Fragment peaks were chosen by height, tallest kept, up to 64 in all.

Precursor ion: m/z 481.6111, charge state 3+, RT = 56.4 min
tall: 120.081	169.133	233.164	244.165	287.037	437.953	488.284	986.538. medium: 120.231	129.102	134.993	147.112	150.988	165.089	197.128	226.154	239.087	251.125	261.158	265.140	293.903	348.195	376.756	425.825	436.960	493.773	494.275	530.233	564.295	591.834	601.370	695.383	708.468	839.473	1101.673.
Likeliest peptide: LFPVFTHLPFPK, 0.99
Monoisotopic mass: 1441.8122 Da | Cleavages seen: 7 of 11 | From protein: Bombesin receptor-activated protein C6orf89 (C6orf89, Q6UWU4) | Location: 245-256
Annotated peaks:
- y1, 147.112
- y2, 244.165
- y4, 488.284
- y5, 601.370
- y7, 839.473
- y8, 986.538
- y8(2+), 493.773
- y10(2+), 591.834
- b2, 261.158
- y1-H2O, 129.102
- y2-H2O, 226.154
- a2, 233.164
- int PV-CO, 169.133
- int PV, 197.128
- int PVFTHL, 695.383
- immonium F, 120.081

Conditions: Organism: Homo sapiens. The data were collected using HCD fragmentation.